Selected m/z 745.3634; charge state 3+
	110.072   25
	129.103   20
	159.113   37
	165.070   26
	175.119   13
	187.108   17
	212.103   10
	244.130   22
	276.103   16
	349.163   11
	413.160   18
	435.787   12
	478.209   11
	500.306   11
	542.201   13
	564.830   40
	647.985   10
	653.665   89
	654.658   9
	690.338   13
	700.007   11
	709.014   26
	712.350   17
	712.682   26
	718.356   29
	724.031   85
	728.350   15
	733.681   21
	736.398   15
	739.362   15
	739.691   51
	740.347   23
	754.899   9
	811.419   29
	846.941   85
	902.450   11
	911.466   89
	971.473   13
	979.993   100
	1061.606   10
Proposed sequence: M[Oxidation]QHEANYTDEELAKRNLR (90%)
Mods: oxidation on M1
Molecular formula: C92H148N30O33S
Share of listed intensity explained: 68%
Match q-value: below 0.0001
Protein match: Formate--tetrahydrofolate ligase (fhs, A0A8S0VVP6)
Location: 156-173
Neutral mass: 2233.068 Da
Residues whose order the peaks leave open: M1-Q2, N6-D9, L12-L17
Annotated peaks: {"Imm-H": 110.072, "y1": 175.119, "b2-CH4SO": 212.103, "b2": 276.103, "b3-CH4SO": 349.163, "b3": 413.160, "y7++": 435.787, "b4-CH4SO": 478.209, "y8++": 500.306, "b4": 542.201, "y9++": 564.830, "y16+++": 653.665, "parent-CH4SO+++": 724.031, "parent-H2O+++": 739.362, "parent-NH3+++": 739.691, "y13++": 811.419, "y14++": 846.941, "y15-H2O++": 902.450, "y15++": 911.466, "y16-NH3++": 971.473, "y16++": 979.993}

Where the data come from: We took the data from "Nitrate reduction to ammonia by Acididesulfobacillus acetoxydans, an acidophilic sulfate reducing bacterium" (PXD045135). The sample material stems from Acididesulfobacillus acetoxydans. Digested with trypsin. MS instrument: Orbitrap Exploris 480 | fragmentation: HCD.